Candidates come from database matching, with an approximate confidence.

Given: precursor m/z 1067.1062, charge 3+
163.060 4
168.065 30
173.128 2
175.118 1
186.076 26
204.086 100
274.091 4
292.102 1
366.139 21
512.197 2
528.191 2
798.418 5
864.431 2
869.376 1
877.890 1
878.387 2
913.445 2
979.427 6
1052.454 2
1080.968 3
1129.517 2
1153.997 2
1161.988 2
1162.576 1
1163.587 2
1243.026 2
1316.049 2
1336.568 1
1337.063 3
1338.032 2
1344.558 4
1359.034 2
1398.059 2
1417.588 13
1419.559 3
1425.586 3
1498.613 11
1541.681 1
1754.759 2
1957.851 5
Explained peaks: oxonium HexNAc-2H2O 168.065 | y1 175.118 | oxonium HexNAc-H2O 186.076 | oxonium HexNAc 204.086 | oxonium HexHexNAc 366.139 | oxonium HexHexNAcFuc 512.197 | oxonium Hex2HexNAc 528.191 | y7 798.418 | Y0^2 877.890 | Y0^2 isotope 878.387 | y8 913.445 | Y1^2 979.427 | Y1+Fuc^2 1052.454 | Y2^2 1080.968 | y10 1129.517 | Y2+Fuc^2 1153.997 | Y3^2 1161.988 | Y4^2 1243.026 | Y0 1754.759 | Y1 1957.851
First choice: GYYNQSEDGSHTLQR, glycosylated (about 1445 Da of glycan, composition uncertain) (90%)

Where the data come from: Proteins were proteolysed with trypsin. The technique used to fragment the peptides was HCD.